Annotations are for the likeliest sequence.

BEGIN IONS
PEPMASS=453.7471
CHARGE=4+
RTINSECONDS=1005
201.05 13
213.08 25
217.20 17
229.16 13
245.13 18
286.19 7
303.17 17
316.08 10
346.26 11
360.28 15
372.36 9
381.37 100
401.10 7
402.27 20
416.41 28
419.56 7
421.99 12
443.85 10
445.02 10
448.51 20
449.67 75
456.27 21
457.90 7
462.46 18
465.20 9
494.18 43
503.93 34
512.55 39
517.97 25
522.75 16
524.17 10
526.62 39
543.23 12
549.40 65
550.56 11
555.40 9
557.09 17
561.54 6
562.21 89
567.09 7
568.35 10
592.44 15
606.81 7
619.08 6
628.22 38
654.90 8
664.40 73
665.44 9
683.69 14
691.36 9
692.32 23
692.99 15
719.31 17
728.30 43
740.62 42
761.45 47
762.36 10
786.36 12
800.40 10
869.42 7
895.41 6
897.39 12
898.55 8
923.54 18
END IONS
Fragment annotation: 286.19 (y_2-NH3); 303.17 (y_2); 381.37 (y_6++); 401.10 (b_7++); 402.27 (y_3); 457.90 (b_8++); 494.18 (y_12+++); 526.62 (b_9++); 543.23 (y_13+++); 549.40 (y_4); 550.56 (y_4 13C); 557.09 (y_9++); 562.21 (y_14+++); 664.40 (y_5); 665.44 (y_5 13C); 692.32 (y_11++); 740.62 (y_12++); 761.45 (y_6); 762.36 (y_6 13C)
Suggested sequence: KGFPNRTLHPDFVQR, probability 99%
Mods: none | Chemical formula: C82H126N26O21 | Calculated mass: 1810.9591 Da | Cleavages seen: 12 of 14 | Neutral mass: 1810.959 Da | Stretches of unproven order: N5-R6, Q14-R15

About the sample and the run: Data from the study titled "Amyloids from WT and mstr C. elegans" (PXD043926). Sample organism: Caenorhabditis elegans. Recorded for this sample: strain: N2; genotype: wild type; material: whole worms; time: young adult; extract: amyloid enrichment (water-recovered, NaCl-precipitated insoluble fraction). Digestion enzyme: trypsin. Fragmentation: HCD; instrument: Orbitrap Fusion Lumos. Fragments were measured at unit resolution, so match them within 0.5 m/z.